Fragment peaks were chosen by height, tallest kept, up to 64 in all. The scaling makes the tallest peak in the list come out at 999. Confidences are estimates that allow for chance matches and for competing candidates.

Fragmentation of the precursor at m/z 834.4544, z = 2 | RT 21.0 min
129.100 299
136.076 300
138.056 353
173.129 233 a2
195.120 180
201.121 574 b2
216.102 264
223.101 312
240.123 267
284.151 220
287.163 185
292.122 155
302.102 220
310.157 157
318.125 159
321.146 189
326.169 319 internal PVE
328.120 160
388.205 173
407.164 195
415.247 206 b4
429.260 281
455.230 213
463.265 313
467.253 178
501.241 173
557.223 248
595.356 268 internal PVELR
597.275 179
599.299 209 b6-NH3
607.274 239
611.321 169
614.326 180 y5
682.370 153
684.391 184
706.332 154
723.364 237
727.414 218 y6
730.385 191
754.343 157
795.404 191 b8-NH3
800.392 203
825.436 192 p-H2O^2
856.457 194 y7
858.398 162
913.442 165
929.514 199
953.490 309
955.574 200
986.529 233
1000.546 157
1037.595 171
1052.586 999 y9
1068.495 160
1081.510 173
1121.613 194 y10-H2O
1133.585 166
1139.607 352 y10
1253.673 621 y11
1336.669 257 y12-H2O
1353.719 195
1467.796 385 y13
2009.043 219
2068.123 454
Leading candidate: TVLTNSPVELREPNV
Match confidence: high
Alternative assignments: nothing close
Modifications: none | Theoretical neutral mass: 1666.8890 Da | Mass error: +3.1 ppm | Protein match: HLA class II histocompatibility antigen, DR alpha chain (HLA-DRA, P01903) | Organism: Homo sapiens | Observed mass: 1666.894 Da | Order not shown by the fragments: T1-V2, L3-T4, P7-V8, R11-V15

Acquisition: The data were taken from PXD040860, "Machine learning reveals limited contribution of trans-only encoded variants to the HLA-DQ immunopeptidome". The sample is from Homo sapiens. The sample: run type: fraction series; strain: IHW09013; material: HLA-homozygous B lymphoblastoid cells; medium: RPMI with 15% fetal bovine serum and sodium pyruvate; extract: HLA-DQ-bound peptides (SPVL3 antibody affinity eluate); fraction: RP-HPLC fraction 22. Protease treatment was omitted before the peptides were measured. Acquisition was done on TripleTOF 5600.